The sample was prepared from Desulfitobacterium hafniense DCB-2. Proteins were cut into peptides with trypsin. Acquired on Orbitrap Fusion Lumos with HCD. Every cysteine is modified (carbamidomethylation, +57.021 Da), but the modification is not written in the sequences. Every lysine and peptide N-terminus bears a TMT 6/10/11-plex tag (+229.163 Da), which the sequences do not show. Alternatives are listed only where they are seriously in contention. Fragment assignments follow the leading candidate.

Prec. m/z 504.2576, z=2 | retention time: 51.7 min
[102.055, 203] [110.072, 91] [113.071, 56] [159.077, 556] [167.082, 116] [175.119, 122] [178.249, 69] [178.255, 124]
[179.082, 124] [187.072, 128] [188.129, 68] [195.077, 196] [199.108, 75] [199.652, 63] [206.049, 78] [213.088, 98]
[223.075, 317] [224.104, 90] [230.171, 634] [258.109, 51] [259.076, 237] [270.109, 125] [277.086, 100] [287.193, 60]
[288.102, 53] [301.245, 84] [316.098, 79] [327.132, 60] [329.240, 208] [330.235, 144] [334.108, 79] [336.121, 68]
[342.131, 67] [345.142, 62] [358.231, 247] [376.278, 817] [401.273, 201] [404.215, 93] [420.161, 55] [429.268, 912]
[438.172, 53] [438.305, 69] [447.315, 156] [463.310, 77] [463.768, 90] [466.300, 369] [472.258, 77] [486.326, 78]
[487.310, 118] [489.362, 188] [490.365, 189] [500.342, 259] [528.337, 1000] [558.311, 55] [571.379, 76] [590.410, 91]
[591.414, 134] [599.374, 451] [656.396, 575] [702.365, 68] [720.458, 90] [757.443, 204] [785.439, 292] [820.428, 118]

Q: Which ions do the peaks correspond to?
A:
* 528.337 = b(4)
* 429.268 = b(3)
* 230.171 = whole tag
* 656.396 = b(6)
* 159.077 = y(2)-CH4SO
* 599.374 = b(5)
* 223.075 = y(2)
* 785.439 = b(7)
* 500.342 = a(4)
* 358.231 = b(2)
* 757.443 = a(7)
* 102.055 = Imm-E
* 401.273 = a(3)
* 330.235 = a(2)
* 334.108 = y(3)-H2O
* 472.258 = prec-CH4SO++
* 571.379 = a(5)
* 345.142 = y(4)-CH4SO
* 287.193 = b(1)
* 258.109 = int(AGE)

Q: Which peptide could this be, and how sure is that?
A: {"GAAVAGEM(ox)G": "high, 99%"}

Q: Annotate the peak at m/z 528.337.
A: m/z 528.337 is due to b(4), that is, the first 4 residues (GAAV), charge 1+.